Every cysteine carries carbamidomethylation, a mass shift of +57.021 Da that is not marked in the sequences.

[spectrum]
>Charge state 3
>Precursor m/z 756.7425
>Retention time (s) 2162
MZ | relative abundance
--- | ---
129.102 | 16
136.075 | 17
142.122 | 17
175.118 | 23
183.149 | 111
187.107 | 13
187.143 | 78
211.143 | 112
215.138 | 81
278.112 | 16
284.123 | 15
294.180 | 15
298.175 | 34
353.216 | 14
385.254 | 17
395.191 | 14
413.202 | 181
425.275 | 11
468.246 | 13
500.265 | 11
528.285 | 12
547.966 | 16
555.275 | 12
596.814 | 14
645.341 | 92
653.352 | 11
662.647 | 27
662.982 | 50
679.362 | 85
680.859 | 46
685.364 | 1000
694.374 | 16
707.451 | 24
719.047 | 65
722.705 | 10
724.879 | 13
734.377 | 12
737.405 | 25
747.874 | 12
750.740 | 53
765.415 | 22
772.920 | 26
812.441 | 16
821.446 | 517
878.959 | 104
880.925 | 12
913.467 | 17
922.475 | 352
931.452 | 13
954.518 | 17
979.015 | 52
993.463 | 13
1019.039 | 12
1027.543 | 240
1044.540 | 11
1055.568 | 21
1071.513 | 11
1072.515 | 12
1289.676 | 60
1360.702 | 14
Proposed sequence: LTPLSDPALAPHTCSPPKPLR
How sure: almost certain, 99%
Formula: C101H166N28O29S
Calculated mass: 2267.2096 Da
Error: -1.7 ppm
Share of listed intensity explained: 88%
Neutral mass: 2267.206 Da
Peak annotations: y1 (175.118); int PL-CO (183.149); a2 (187.143); int PL (211.143); b2 (215.138); int DPA (284.123); b3-H2O (294.180); int PLS (298.175); int PALA (353.216); y3 (385.254); int PLSD (413.202); b4 (425.275); y9^2 (528.285); y10^2 (596.814); y11^2 (645.341); y12^2 (680.859); y19^3 (685.364); y6 (707.451); y20^3 (719.047); y13^2 (737.405); prec-H2O^3 (750.740); y14^2 (772.920); y15-H2O^2 (812.441); y15^2 (821.446); y16^2 (878.959); y17-H2O^2 (913.467); y17^2 (922.475); y8 (954.518); y18^2 (979.015); y19-NH3^2 (1019.039); y19^2 (1027.543); y9 (1055.568); y11 (1289.676); y12 (1360.702)

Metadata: Sample details: run type: standard. These are HCD spectra. Sample: chemically synthesised peptides.